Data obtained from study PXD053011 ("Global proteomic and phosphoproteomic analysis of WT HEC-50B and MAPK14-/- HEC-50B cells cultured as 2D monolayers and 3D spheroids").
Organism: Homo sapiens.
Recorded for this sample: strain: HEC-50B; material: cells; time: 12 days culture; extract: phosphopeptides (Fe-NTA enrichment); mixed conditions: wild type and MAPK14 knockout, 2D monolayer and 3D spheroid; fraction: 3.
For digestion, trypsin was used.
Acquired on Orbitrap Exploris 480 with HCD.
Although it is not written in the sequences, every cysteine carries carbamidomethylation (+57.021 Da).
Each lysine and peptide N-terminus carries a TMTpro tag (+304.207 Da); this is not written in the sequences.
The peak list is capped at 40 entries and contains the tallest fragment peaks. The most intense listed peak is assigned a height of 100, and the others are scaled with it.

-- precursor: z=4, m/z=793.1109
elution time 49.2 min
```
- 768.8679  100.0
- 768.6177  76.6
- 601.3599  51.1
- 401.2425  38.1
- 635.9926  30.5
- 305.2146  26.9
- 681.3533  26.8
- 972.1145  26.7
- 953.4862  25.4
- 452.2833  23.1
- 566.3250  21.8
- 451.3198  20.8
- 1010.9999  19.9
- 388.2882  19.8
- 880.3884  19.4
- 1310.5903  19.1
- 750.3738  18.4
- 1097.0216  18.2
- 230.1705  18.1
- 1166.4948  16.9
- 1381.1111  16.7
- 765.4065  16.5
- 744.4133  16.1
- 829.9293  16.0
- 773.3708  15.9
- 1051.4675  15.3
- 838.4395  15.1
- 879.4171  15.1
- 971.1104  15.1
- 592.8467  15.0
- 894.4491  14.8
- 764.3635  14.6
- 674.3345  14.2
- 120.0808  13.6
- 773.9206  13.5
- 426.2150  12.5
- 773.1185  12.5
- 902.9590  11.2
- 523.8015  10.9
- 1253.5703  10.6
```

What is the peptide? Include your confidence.
1) FNDS[Phospho]EGDDTEETEDYRQFRK | 99%

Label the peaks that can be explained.
* 120.0808 = imm F
* 305.2146 = tag ion
* 401.2425 = y6^3+
* 451.3198 = y1
* 452.2833 = b1
* 566.3250 = b2
* 592.8467 = y6-NH3^2+
* 601.3599 = y6^2+
* 635.9926 = y12^3+
* 674.3345 = y13^3+
* 681.3533 = b3
* 750.3738 = b4-H3PO4
* 765.4065 = y9-NH3^2+
* 768.6177 = precursor-H3PO4^4+
* 768.8679 = precursor-H3PO4^4+ isotope
* 773.9206 = y9^2+
* 829.9293 = y10-NH3^2+
* 838.4395 = y10^2+
* 879.4171 = b5-H3PO4
* 894.4491 = y11-NH3^2+
* 902.9590 = y11^2+
* 953.4862 = y12^2+
* 1010.9999 = y13^2+
* 1051.4675 = b7-H3PO4
* 1097.0216 = y15^2+
* 1166.4948 = b8-H3PO4
* 1253.5703 = y18-H3PO4^2+
* 1310.5903 = y19-H3PO4^2+

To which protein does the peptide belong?
Bcl-2-associated transcription factor 1 (BCLAF1, Q9NYF8), residues 394 to 413.

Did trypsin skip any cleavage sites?
No cut occurred after R16 and R19, so the count is 2.

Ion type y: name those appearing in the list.
y1, y6, y9, y10, y11, y12, y13 and y15.

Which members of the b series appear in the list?
b1, b2 and b3.